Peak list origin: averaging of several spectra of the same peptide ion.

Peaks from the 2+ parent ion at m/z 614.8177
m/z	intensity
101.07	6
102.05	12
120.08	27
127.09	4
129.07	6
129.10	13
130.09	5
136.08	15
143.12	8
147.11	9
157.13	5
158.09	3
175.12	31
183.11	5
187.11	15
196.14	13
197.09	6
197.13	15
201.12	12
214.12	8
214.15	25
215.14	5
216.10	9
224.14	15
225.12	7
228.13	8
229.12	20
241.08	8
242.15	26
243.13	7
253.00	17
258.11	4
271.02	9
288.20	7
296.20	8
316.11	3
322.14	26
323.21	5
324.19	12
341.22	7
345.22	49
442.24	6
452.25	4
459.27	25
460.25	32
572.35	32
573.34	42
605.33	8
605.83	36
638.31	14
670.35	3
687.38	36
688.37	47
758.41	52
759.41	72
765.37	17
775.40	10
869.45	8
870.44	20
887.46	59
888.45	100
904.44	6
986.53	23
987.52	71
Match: QNVEADINGLR
Probability correct: 99%
Calculated monoisotopic mass: 1227.6208 Da
Order taken from the database: Q1-N2
Annotated peaks: a1 (101.07) | imm(E) (102.05) | y1-NH3 (158.09) | y1 (175.12) | y2 (288.20) | int(EAD) (316.11) | y3 (345.22) | y4-NH3 (442.24) | y4 (459.27) | y5 (572.35) | y6-NH3 (670.35) | y6 (687.38) | y7 (758.41) | y8-H2O (869.45) | y8-NH3 (870.44) | y8 (887.46) | y9 (986.53)

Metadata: Species sampled: Homo sapiens. The data were collected using HCD fragmentation.